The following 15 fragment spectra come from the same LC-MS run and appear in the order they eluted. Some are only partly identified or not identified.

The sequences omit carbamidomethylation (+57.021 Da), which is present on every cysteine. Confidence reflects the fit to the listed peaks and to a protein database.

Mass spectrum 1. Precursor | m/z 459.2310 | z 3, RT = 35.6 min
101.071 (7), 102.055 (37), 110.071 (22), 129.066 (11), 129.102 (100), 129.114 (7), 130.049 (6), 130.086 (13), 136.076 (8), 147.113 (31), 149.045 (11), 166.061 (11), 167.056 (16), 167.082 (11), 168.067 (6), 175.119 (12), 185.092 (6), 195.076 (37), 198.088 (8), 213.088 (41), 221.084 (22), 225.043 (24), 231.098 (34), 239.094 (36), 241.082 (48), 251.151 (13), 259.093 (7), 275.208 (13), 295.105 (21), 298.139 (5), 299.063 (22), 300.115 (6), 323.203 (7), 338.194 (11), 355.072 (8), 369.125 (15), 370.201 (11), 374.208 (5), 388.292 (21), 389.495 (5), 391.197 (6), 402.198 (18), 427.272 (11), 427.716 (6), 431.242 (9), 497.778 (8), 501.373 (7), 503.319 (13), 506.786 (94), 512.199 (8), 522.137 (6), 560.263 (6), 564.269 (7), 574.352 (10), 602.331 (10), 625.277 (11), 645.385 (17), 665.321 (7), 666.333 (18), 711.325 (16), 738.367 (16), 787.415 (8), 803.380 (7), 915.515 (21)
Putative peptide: no confident match

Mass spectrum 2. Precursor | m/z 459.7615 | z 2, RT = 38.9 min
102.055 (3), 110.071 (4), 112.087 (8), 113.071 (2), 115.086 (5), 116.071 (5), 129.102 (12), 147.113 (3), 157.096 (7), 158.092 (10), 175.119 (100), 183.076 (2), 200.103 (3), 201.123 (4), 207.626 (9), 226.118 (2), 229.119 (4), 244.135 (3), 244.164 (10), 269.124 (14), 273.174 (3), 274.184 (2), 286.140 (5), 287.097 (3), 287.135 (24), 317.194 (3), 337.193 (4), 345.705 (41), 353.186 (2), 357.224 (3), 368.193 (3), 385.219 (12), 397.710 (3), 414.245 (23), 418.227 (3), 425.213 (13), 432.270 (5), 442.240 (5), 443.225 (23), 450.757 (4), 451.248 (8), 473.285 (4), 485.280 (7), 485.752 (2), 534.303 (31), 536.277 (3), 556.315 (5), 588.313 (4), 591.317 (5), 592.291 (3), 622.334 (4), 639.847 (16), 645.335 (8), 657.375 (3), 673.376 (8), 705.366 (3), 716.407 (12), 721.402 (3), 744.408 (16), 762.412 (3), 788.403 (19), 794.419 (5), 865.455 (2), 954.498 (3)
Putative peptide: unidentified
Several fragments fit a peptide of similar m/z: VPARPAETAAPAAR, charge 3, m/z 459.92; its peaks: y1 175.119, y3 317.194, y4 414.245, y5 485.280, b7 721.402, y10 954.498

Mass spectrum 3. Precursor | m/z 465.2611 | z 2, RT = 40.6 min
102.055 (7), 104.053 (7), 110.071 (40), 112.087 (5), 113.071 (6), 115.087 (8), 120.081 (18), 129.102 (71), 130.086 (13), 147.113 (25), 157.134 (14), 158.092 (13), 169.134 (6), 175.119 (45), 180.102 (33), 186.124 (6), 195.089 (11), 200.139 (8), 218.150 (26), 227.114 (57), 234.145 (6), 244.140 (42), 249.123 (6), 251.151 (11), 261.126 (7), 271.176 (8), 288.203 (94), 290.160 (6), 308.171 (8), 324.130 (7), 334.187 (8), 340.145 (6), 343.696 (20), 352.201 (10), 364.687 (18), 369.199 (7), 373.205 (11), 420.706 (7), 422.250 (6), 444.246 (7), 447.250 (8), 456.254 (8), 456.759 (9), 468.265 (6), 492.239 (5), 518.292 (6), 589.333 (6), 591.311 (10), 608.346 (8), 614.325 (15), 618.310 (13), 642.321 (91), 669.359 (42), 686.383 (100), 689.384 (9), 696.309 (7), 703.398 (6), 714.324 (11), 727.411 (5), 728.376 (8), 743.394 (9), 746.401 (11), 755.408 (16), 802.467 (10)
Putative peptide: unknown

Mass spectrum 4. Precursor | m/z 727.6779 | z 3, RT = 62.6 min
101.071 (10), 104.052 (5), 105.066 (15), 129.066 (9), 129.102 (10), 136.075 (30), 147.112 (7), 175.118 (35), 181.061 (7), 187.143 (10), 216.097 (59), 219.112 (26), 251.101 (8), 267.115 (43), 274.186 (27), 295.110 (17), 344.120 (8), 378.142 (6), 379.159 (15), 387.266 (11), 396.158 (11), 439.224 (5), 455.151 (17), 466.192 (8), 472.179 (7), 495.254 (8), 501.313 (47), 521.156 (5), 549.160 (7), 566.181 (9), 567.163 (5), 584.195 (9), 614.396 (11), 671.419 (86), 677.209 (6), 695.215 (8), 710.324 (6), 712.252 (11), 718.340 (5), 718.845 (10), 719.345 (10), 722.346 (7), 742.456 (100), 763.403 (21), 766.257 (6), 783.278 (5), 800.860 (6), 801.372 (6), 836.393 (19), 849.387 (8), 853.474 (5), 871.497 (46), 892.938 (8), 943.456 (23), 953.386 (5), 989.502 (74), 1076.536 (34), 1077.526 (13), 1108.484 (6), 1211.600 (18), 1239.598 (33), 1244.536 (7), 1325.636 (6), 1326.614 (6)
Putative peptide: no confident match
Several fragments fit a peptide of similar m/z: SQYSPEPNIYTR, charge 2, m/z 727.85; its peaks: y1 175.118, b2 216.097, b3 379.159, b4 466.192, y8 989.502, y9 1076.536, y10 1239.598

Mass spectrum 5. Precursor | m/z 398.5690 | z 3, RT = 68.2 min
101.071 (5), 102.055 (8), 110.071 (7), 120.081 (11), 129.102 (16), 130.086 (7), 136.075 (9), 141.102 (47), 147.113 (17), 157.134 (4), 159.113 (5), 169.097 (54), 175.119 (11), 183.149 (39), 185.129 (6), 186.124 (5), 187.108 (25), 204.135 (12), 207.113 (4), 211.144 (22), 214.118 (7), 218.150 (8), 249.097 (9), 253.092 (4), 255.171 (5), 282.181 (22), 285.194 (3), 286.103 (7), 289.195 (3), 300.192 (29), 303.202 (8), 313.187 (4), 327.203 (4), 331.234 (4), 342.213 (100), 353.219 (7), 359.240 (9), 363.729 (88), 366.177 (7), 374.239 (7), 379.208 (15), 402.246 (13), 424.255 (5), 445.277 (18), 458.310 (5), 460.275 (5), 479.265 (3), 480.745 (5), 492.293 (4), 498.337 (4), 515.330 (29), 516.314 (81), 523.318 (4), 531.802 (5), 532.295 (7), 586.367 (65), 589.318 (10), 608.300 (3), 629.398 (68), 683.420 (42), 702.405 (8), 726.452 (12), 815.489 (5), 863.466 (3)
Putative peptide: LQHILEELAK
Match confidence: good
Modified residues: none; Theoretical neutral mass: 1192.6816 Da; Share of listed intensity explained: 13%
Fragment assignments:
101.071,immonium Q
102.055,immonium E
110.071,immonium H
129.102,y1-H2O
130.086,y1-NH3
147.113,y1
218.150,y2
331.234,y3
379.208,b3
460.275,y4
492.293,b4
531.802,y9-H2O^2
532.295,y9-NH3^2
589.318,y5
702.405,y6
815.489,y7
863.466,b7

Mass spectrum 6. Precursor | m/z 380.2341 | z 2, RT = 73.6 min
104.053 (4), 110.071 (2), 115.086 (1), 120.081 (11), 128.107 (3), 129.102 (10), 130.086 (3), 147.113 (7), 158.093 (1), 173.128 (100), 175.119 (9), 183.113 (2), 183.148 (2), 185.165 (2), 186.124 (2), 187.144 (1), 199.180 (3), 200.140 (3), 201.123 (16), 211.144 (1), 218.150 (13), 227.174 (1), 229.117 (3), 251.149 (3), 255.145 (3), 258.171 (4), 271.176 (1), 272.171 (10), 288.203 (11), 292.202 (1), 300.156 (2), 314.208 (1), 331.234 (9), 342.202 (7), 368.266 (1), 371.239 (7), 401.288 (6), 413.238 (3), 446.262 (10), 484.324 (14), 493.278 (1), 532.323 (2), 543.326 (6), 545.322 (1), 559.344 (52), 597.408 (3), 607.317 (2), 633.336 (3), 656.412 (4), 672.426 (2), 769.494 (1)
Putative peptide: SILDIAK
Match confidence: good
Modified residues: none; Theoretical neutral mass: 758.4538 Da; Share of listed intensity explained: 67%
Fragment assignments:
129.102,y1-H2O
130.086,y1-NH3
147.113,y1
173.128,a2
183.113,b2-H2O
199.180,internal IL-CO
200.140,y2-H2O
201.123,b2
218.150,y2
227.174,internal IL
229.117,internal LD
300.156,internal DIA
314.208,b3
331.234,y3
342.202,internal ILD
413.238,internal LDIA
446.262,y4
559.344,y5
672.426,y6
Likely co-fragmented peptide: FGKPIILVPR, charge 3, m/z 380.58; its peaks: y1 175.119, y2 272.171, y3 371.239, y4 484.324, b5 543.326, y5 597.408, b6 656.412, b7 769.494

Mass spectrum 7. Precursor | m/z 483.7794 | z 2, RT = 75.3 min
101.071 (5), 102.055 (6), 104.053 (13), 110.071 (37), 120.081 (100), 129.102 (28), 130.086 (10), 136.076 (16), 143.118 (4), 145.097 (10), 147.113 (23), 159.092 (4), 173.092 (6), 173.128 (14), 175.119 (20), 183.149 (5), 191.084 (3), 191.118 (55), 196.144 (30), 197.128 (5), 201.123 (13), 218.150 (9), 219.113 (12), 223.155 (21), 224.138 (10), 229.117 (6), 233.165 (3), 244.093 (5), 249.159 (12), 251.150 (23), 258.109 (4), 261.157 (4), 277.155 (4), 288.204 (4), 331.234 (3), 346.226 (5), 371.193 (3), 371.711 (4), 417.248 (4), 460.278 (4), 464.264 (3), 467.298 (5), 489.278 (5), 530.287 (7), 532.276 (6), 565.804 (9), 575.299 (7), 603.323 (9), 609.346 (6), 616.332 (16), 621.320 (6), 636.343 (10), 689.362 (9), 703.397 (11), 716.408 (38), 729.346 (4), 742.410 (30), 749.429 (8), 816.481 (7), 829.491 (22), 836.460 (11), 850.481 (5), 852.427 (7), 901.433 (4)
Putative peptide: none found

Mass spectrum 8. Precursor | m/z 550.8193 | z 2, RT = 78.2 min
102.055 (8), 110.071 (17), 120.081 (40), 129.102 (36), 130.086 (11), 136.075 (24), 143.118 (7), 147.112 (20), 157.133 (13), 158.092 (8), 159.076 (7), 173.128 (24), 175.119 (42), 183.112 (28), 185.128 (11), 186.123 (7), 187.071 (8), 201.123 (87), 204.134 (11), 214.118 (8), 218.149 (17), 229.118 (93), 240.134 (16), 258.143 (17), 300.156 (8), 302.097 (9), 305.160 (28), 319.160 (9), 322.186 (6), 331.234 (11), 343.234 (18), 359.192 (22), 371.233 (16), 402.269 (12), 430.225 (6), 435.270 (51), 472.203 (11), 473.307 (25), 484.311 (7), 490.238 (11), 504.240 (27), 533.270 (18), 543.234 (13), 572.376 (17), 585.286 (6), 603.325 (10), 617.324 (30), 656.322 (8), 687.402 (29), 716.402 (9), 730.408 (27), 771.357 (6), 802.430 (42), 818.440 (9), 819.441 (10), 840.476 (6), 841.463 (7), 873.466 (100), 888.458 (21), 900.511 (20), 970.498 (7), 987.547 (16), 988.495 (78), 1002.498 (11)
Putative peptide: LSAVATKEGPK
Match confidence: tentative
Fragment assignments:
102.055,immonium E
129.102,y1-H2O
130.086,y1-NH3
147.112,y1
173.128,a2
183.112,b2-H2O
201.123,b2
343.234,a4
371.233,b4
430.225,y4
730.408,y7
900.511,y9
987.547,y10
Likely co-fragmented peptide: LDADDVAAIAK, charge 2, m/z 551.29; its peaks: y2 218.149, b2 229.118, b3 300.156, y3 331.234, y4 402.269, y5 473.307, y6 572.376, y7 687.402, y8 802.430, y9 873.466, y10 988.495

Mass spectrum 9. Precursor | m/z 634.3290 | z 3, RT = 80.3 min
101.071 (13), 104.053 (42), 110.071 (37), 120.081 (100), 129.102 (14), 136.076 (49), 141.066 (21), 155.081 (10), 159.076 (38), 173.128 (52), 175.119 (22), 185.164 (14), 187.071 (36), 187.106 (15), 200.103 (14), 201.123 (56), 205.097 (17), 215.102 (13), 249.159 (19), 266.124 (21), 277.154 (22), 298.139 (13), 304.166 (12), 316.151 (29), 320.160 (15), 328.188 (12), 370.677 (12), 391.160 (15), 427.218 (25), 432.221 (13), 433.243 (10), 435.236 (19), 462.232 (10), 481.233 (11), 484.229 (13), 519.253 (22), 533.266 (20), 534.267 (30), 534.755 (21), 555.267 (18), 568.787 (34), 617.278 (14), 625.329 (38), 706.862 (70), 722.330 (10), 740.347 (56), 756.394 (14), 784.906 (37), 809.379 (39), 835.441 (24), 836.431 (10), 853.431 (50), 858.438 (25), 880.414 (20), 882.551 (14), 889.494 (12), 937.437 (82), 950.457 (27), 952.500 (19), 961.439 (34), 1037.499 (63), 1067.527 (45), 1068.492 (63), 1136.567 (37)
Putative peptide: unknown
Several fragments fit a peptide of similar m/z: GEFGVYLVSDGTNKPYR, charge 3, m/z 634.65; its peaks: y1 175.119, b2 187.071, b4 391.160, y3 435.236, y7 835.441, y9 1037.499, y10 1136.567

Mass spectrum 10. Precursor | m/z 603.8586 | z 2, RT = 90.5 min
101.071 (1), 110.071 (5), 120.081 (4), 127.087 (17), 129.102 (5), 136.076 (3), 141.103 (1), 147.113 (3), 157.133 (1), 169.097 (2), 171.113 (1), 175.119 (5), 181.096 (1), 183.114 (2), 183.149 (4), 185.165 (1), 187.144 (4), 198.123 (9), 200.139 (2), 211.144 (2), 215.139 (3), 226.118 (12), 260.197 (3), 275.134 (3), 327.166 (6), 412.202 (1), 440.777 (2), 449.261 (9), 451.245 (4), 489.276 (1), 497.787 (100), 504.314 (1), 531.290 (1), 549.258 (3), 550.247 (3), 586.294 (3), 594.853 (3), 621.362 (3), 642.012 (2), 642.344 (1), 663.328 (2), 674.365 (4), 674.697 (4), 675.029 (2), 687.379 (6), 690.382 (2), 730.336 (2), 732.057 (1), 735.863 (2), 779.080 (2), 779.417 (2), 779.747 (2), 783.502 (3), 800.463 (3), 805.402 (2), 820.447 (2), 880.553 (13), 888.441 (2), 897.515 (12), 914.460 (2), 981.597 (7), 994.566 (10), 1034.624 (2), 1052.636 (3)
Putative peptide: no peptide assigned
Several fragments fit a peptide of similar m/z: LTPPLGVLQDR, charge 2, m/z 604.85; its peaks: y1 175.119, b2 215.139, y4 531.290, y6 687.379, y7 800.463, y8 897.515, y9 994.566

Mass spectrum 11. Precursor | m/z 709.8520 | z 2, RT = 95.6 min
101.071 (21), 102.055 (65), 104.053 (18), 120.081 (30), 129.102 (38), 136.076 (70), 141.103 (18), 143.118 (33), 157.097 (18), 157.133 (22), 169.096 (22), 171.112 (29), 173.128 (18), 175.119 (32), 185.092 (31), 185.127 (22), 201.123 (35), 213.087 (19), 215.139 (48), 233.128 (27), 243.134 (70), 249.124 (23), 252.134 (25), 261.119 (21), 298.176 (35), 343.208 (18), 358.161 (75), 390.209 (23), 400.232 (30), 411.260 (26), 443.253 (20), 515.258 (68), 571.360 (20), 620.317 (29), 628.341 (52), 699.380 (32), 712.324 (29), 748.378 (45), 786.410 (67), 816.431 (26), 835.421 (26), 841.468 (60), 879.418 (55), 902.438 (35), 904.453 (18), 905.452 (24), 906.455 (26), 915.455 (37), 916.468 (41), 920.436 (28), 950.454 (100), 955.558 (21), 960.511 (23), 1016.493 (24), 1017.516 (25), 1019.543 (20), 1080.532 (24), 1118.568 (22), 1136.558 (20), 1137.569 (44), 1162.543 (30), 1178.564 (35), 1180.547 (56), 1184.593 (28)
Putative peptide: no confident match
Several fragments fit a peptide of similar m/z: LEDIAMQMVTGGR, charge 2, m/z 710.85; its peaks: y1 175.119, b2 243.134, b3 358.161, y4 390.209, y6 620.317, y7 748.378, y8 879.418, y9 950.454, y11 1178.564

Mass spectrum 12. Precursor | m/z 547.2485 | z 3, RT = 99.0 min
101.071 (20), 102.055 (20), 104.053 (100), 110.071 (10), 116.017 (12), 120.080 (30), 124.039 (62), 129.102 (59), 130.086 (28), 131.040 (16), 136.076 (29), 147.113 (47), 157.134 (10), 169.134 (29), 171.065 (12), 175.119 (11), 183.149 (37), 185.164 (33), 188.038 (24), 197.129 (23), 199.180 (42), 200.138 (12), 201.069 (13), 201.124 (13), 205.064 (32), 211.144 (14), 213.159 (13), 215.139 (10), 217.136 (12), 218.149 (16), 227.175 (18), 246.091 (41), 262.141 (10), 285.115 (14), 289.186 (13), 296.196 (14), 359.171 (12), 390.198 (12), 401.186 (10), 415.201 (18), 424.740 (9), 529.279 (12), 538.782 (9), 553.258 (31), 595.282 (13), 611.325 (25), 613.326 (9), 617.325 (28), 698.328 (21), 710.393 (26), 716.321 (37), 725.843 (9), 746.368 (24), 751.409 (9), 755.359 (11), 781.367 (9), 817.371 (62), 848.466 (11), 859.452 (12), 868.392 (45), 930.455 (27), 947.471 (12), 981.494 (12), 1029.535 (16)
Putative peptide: unidentified
Several fragments fit a peptide of similar m/z: GM(+15.99)PIPVVITYYQDK, charge 3, m/z 547.28; its peaks: y1 147.113, b2 205.064, y2 262.141, y3 390.198, b4 415.201, y4 553.258, b6 611.325, b7 710.393, y5 716.321, y6 817.371, y7 930.455

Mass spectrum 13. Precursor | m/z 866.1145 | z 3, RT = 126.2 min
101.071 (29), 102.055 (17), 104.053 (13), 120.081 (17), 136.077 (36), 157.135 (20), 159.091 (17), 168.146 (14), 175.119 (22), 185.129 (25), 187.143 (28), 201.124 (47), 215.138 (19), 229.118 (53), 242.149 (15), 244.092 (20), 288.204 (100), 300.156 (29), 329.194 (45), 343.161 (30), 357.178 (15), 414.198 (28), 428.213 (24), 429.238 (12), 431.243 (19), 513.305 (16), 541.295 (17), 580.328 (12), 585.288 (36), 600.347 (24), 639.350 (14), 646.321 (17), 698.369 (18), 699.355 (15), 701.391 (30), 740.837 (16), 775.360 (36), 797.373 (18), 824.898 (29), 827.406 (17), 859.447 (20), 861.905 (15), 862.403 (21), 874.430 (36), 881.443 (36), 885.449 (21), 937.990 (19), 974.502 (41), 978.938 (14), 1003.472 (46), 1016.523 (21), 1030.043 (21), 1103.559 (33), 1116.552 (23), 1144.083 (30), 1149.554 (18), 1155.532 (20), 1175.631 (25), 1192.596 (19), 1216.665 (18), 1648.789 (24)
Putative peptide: DVQLELEPAGTGWLIDSATGTLPGR
Match confidence: good
Modified residues: none; Theoretical neutral mass: 2595.3180 Da; Share of listed intensity explained: 25%
Fragment assignments:
101.071,immonium Q
102.055,immonium E
159.091,immonium W
175.119,y1
329.194,y3
343.161,b3
585.288,b5
600.347,y6
698.369,b6
701.391,y7
827.406,b7
859.447,y9
885.449,y18^2
974.502,y10
1192.596,b12-H2O

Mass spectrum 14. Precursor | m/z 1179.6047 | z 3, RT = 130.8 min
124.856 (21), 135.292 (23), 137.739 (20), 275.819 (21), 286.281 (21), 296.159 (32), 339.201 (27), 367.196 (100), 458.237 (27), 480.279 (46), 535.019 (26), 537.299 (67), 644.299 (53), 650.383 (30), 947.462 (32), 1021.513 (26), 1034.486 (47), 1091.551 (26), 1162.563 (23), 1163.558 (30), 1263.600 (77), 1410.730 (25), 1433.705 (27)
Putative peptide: (-17.03)-QIAALGIDQQSVIQTLQAQNAVTQSGFVDAGPER
Match confidence: good
Modified residues: cyclisation to pyroglutamate on the N-terminus; Theoretical neutral mass: 3535.7907 Da; Share of listed intensity explained: 81%
Fragment assignments:
296.159,b3
339.201,a4
367.196,b4
458.237,y4
480.279,b5
537.299,b6
644.299,y6
650.383,b7
947.462,y9
1021.513,b10
1034.486,y10
1091.551,b11-NH3
1162.563,y11
1163.558,y11 13C
1263.600,y12
1433.705,y14

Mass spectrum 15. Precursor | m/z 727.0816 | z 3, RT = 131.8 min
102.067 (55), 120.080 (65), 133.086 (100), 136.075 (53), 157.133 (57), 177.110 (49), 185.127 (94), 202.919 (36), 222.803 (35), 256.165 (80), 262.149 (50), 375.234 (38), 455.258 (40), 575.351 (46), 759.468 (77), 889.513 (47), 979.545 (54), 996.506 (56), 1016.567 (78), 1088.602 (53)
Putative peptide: AIAVGDEPLLLAQEALTVISR
Match confidence: good
Modified residues: none; Theoretical neutral mass: 2178.2260 Da; Share of listed intensity explained: 49%
Fragment assignments:
157.133,a2
185.127,b2
256.165,b3
262.149,y2
375.234,y3
575.351,y5
759.468,y7
979.545,b10
1016.567,y9

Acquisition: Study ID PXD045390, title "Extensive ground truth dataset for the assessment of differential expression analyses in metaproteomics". Digest: trypsin. Acquisition details: instrument Orbitrap Exploris 480, fragmentation HCD.